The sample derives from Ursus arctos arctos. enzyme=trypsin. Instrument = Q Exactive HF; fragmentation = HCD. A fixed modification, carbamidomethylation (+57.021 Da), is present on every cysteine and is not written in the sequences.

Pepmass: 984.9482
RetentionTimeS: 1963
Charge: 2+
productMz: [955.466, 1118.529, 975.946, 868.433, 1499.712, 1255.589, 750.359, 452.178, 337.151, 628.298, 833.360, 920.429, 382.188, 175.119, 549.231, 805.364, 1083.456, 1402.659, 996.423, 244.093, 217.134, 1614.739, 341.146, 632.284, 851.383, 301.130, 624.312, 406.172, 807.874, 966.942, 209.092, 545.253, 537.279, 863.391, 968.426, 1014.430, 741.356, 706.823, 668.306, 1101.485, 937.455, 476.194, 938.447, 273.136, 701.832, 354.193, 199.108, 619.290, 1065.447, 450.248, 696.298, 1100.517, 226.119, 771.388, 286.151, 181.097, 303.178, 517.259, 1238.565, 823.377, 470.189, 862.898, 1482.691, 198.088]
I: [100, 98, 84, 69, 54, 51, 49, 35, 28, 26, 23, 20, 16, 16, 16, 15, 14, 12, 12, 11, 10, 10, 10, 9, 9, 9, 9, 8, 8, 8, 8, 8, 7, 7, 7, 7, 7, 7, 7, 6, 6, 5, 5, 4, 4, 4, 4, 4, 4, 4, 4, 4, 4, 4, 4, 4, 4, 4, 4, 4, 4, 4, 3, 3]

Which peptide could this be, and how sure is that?
EPQDPFHYSPFSSFQR
How sure: 0.99

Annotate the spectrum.
175.119 (y1); 199.108 (a2); 209.092 (b2-H2O); 226.119 (int PQ); 244.093 (int QD); 273.136 (int HY-CO); 286.151 (y2-NH3); 301.130 (int HY); 303.178 (y2); 337.151 (b3-H2O); 341.146 (int PQD); 382.188 (int PFH); 450.248 (y3); 452.178 (b4-H2O); 470.189 (b4); 537.279 (y4); 545.253 (int PFHY); 549.231 (b5-H2O); 619.290 (y10-H2O 2+); 624.312 (y5); 628.298 (y10 2+); 632.284 (int PFHYS); 696.298 (b6-H2O); 701.832 (y11 2+); 741.356 (y12-H2O 2+); 750.359 (y12 2+); 771.388 (y6); 807.874 (y13 2+); 833.360 (b7-H2O); 862.898 (y14-H2O 2+); 863.391 (y14-NH3 2+); 868.433 (y7); 920.429 (y15 2+); 937.455 (y8-H2O); 938.447 (y8-NH3); 955.466 (y8); 975.946 (precursor-H2O 2+); 996.423 (b8-H2O); 1014.430 (b8); 1083.456 (b9-H2O); 1100.517 (y9-H2O); 1118.529 (y9); 1238.565 (y10-NH3); 1255.589 (y10); 1402.659 (y11); 1482.691 (y12-NH3); 1499.712 (y12); 1614.739 (y13)

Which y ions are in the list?
y1, y2, y3, y4, y5, y6, y7, y8, y9, y10, y11, y12, y13 and y15.

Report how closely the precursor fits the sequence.
The theoretical value, m/z 984.9474, yields a relative error of +0.8 ppm.